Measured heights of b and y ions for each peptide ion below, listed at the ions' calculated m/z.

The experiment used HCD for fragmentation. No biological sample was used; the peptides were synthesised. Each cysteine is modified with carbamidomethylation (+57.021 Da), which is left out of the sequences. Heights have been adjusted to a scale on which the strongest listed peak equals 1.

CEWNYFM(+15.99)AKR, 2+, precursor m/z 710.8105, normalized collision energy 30
175.119 0.280 y1
290.081 1.000 b2
303.214 0.060 y2
374.251 0.130 y3
473.234 0.030 y7(2+)
476.160 0.290 b3
521.286 0.130 y4
566.274 0.300 y8(2+)
590.203 0.140 b4
630.795 0.060 y9(2+)
668.355 0.400 y5
753.266 0.100 b5
831.418 0.340 y6
945.461 0.520 y7
1131.540 0.490 y8
1260.583 0.020 y9

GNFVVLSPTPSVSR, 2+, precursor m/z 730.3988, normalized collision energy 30
172.072 0.190 b2
175.119 0.030 y1
262.151 0.040 y2
319.140 0.660 b3
372.206 0.050 y7(2+)
415.722 0.020 y8(2+)
418.208 0.410 b4
472.264 0.110 y9(2+)
517.277 0.150 b5
545.304 0.090 y5
630.361 0.080 b6
646.352 0.020 y6
717.393 0.040 b7
743.405 1.000 y7
830.437 1.000 y8
943.521 0.880 y9
1042.589 0.640 y10
1141.658 0.120 y11
1288.726 0.020 y12

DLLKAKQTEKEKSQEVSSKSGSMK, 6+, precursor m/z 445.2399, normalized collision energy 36
147.113 1.000 y1
229.118 0.340 b2
255.123 0.100 y5(2+)
278.153 0.240 y2
319.171 0.090 y6(2+)
342.202 0.020 b3
362.687 0.230 y7(2+)
365.185 0.160 y3
406.203 0.650 y8(2+)
422.207 0.390 y4
455.737 0.160 y9(2+)
509.239 0.940 y5
514.293 0.060 b9(2+)
520.258 0.060 y10(2+)
543.305 0.130 b14(3+)
547.282 0.100 y15(3+)
584.287 0.090 y11(2+)
586.320 0.100 b15(3+)
619.342 0.070 b16(3+)
623.979 0.070 y17(3+)
627.803 0.080 y12(2+)
637.334 0.180 y6
666.665 0.080 y18(3+)
691.851 0.060 y13(2+)
709.363 0.060 y19(3+)
724.366 0.170 y7
733.042 0.060 y20(3+)
811.398 0.230 y8
910.466 0.050 y9

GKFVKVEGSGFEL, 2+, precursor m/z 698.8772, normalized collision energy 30
132.102 0.351 y1
186.124 1.000 b2
261.145 0.351 y2
333.192 0.456 b3
408.213 0.070 y3
432.261 0.649 b4
495.274 0.070 b10(2+)
552.266 0.053 y5
560.355 0.211 b5
568.809 0.263 b11(2+)
609.288 0.088 y6
633.330 0.597 b12(2+)
659.424 0.281 b6
738.330 0.105 y7
788.466 0.298 b7
837.399 0.088 y8
845.488 0.140 b8
932.520 0.175 b9
965.494 0.281 y9
989.541 0.509 b10
1064.562 0.193 y10
1136.610 0.719 b11
1211.631 0.368 y11
1265.652 0.158 b12

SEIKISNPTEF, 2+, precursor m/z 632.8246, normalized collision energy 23
166.086 0.323 y1
217.082 0.323 b2
295.129 0.308 y2
330.166 0.108 b3
396.177 0.046 y3
435.240 0.077 b8(2+)
458.261 0.077 b4
468.245 0.092 y8(2+)
485.764 0.323 b9(2+)
493.229 0.815 y4
524.787 0.046 y9(2+)
550.285 0.400 b10(2+)
571.345 0.185 b5
607.272 0.215 y5
658.377 0.323 b6
694.304 0.046 y6
772.420 1.000 b7
807.388 0.062 y7
869.473 0.046 b8
935.483 0.185 y8
970.520 0.646 b9
1048.567 0.169 y9
1099.563 0.369 b10

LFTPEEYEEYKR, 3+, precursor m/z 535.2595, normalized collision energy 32
175.119 0.100 y1
233.642 0.030 y3(2+)
261.160 0.270 b2
303.214 0.040 y2
362.207 0.060 b3
444.217 0.040 y6(2+)
466.277 0.090 y3
508.738 0.050 y7(2+)
573.259 0.110 y8(2+)
595.320 0.130 y4
621.786 1.000 y9(2+)
672.309 0.360 y10(2+)
724.362 0.140 y5
887.426 0.170 y6
1016.468 0.200 y7
1145.511 0.160 y8
1242.564 0.060 y9

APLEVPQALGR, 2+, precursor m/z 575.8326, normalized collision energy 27
169.097 0.140 b2
232.140 0.030 y2
282.181 0.070 b3
321.190 0.030 y6(2+)
345.224 0.010 y3
370.724 0.020 y7(2+)
411.224 0.220 b4
416.262 0.020 y4
491.788 0.010 y9(2+)
510.292 0.240 b5
540.314 0.280 y10(2+)
544.320 0.020 y5
641.373 1.000 y6
740.441 0.230 y7
869.484 0.230 y8
982.568 0.180 y9

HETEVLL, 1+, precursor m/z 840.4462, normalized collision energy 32
245.186 0.030 y2
267.109 1.000 b2
368.156 0.210 b3
497.199 0.640 b4
596.267 0.770 b5
709.352 0.330 b6

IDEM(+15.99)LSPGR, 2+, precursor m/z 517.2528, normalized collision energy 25
175.119 0.030 y1
229.118 0.370 b2
232.140 0.050 y2
329.193 0.750 y3
338.676 0.070 y6(2+)
358.161 0.160 b3
403.197 0.420 y7(2+)
416.225 1.000 y4
460.711 0.160 y8(2+)
505.196 0.310 b4
529.309 0.530 y5
618.280 0.130 b5
676.345 0.340 y6
705.312 0.100 b6
805.387 0.450 y7
920.414 0.610 y8

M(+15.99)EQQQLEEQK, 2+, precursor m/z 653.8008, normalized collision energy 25
147.113 0.370 y1
275.171 0.450 y2
277.085 0.780 b2
387.703 0.010 y6(2+)
404.214 0.690 y3
405.144 0.580 b3
451.733 0.010 y7(2+)
515.762 0.210 y8(2+)
533.202 0.330 b4
533.257 1.000 y4
580.283 0.020 y9(2+)
646.341 0.800 y5
661.261 0.370 b5
774.345 0.230 b6
774.399 0.460 y6
902.458 0.710 y7
903.388 0.230 b7
1030.516 0.740 y8
1032.430 0.160 b8
1159.559 0.140 y9
1160.489 0.100 b9

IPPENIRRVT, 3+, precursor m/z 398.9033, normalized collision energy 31
120.066 0.040 y1
211.144 0.030 b2
379.735 0.060 y6(2+)
410.737 0.020 b7(2+)
444.257 0.040 y7(2+)
492.783 1.000 y8(2+)
541.309 0.360 y9(2+)

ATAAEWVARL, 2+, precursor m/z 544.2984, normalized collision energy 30
132.102 0.020 y1
173.092 0.400 b2
244.129 0.190 b3
288.203 0.120 y2
315.166 0.190 b4
322.698 0.030 y5(2+)
359.240 0.320 y3
387.219 0.020 y6(2+)
444.209 0.090 b5
458.309 0.450 y4
478.751 0.020 b9(2+)
508.780 0.020 y9(2+)
630.288 0.030 b6
644.388 1.000 y5
773.430 0.730 y6
844.468 0.670 y7
915.505 0.730 y8
956.495 0.010 b9
1016.552 0.020 y9

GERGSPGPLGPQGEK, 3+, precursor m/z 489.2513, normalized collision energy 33
147.113 0.040 y1
279.648 0.060 y5(2+)
292.643 0.040 b6(2+)
308.158 0.030 y6(2+)
321.154 0.110 b7(2+)
333.177 0.110 y3
343.172 0.020 b3
369.680 0.290 b8(2+)
413.227 0.130 y8(2+)
426.222 0.040 b9(2+)
454.733 0.020 b10(2+)
461.235 0.040 y4
487.226 0.140 b5
490.264 0.020 y10(2+)
558.288 0.250 y5
584.279 0.020 b6
615.310 0.680 y6
641.300 1.000 b7
660.321 0.010 b14(2+)
728.394 0.230 y7
825.446 0.080 y8
851.437 0.030 b9
882.468 0.050 y9
908.458 0.030 b10

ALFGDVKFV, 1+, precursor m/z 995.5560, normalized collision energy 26
185.128 0.040 b2
265.155 0.020 y2
332.197 0.070 b3
389.218 0.030 b4
393.250 0.520 y3
492.318 0.190 y4
504.245 0.340 b5
603.314 0.570 b6
607.345 0.030 y5
664.366 0.110 y6
731.409 0.280 b7
811.435 0.210 y7
878.477 1.000 b8